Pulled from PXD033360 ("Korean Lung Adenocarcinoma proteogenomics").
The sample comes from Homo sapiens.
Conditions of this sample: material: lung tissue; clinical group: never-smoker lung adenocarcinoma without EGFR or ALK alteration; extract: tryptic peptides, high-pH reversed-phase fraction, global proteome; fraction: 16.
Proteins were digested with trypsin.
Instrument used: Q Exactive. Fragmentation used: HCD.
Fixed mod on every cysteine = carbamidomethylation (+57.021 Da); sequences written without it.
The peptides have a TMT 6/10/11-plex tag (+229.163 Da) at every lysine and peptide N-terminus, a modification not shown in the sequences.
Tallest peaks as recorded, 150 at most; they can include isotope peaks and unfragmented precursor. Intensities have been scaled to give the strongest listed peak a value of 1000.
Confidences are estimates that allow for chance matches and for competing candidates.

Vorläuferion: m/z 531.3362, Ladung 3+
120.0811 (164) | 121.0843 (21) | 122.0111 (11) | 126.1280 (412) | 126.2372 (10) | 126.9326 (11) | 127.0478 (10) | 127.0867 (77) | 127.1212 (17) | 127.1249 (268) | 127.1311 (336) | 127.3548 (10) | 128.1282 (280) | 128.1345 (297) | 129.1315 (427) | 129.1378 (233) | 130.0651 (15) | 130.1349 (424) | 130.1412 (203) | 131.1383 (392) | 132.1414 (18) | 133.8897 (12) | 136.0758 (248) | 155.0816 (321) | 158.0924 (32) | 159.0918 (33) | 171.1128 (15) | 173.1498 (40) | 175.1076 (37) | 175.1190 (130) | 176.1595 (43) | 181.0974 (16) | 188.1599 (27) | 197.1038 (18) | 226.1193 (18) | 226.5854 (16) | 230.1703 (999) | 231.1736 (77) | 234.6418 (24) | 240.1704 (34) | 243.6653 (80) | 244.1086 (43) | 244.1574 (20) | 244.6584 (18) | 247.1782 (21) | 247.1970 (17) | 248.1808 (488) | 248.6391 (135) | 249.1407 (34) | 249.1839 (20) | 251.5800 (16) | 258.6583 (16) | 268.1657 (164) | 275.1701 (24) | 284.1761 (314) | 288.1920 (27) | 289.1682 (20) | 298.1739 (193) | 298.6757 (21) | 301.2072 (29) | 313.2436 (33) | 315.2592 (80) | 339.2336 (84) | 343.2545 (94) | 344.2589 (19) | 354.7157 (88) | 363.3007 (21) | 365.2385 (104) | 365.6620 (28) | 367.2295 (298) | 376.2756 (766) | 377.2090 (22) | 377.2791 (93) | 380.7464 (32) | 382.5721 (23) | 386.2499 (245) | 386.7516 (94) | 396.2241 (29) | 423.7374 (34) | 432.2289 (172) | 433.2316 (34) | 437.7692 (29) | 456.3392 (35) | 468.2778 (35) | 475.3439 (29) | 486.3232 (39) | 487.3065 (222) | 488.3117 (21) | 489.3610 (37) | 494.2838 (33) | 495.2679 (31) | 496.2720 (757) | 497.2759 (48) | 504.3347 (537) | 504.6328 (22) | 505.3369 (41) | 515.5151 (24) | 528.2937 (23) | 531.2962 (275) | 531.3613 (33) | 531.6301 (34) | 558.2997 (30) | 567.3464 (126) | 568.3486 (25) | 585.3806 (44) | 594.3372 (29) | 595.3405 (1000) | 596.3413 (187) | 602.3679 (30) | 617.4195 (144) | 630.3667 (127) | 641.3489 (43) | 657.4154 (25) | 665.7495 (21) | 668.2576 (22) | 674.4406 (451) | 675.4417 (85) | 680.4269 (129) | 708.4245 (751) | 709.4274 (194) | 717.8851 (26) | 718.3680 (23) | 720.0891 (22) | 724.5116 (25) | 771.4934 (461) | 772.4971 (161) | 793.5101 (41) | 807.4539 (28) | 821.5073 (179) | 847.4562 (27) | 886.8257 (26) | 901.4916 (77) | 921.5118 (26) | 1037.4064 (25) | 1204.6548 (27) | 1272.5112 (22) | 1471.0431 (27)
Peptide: HEVLLPGLQK (very high, 99%)
Mods: only the fixed ones
Formula: C68[13C]8H128N16[15N]2O18
Backbone bonds with an ion: 9 of 9
Protein match: Fumarate hydratase, mitochondrial (FH, P07954)
Residues: 204-213
Measured neutral mass: 1590.987 Da
Cleavage: one end was not made by the enzyme
Order not fixed by the main ion series: none
Fragment assignments: tag reporter at 126.1280, int(PG-CO) at 127.0867, tag reporter at 127.1212, tag reporter at 127.1249, tag reporter at 127.1311, tag reporter at 128.1282, tag reporter at 128.1345, tag reporter at 129.1315, tag reporter at 129.1378, tag reporter at 130.1349, tag reporter at 130.1412, tag reporter at 131.1383, tag reporter+i at 132.1414, int(PG) at 155.0816, int(GL) at 171.1128, cleaved tag at 230.1703, cleaved tag+i at 231.1736, y2-NH3^2 at 244.1574, b2^2 at 248.6391, b2^2+i at 249.1407, int(LPG) at 268.1657, b3-H2O^2 at 289.1682, b3^2 at 298.1739, b3^2+i at 298.6757, a1 at 339.2336, b4^2 at 354.7157, b1 at 367.2295, y1 at 376.2756, y1+i at 377.2791, y5^2 at 386.2499, y5^2+i at 386.7516, int(PGLQ) at 396.2241, a2 at 468.2778, y2-H2O at 486.3232, y2-NH3 at 487.3065, y2-NH3+i at 488.3117, b2 at 496.2720, b2+i at 497.2759, y2 at 504.3347, y2+i at 505.3369, a3 at 567.3464, a3+i at 568.3486, b3 at 595.3405, b3+i at 596.3413, y3 at 617.4195, y4-NH3 at 657.4154, y4 at 674.4406, y4+i at 675.4417, a4 at 680.4269, b4 at 708.4245, b4+i at 709.4274, y5 at 771.4934, y5+i at 772.4971, a5 at 793.5101, b5 at 821.5073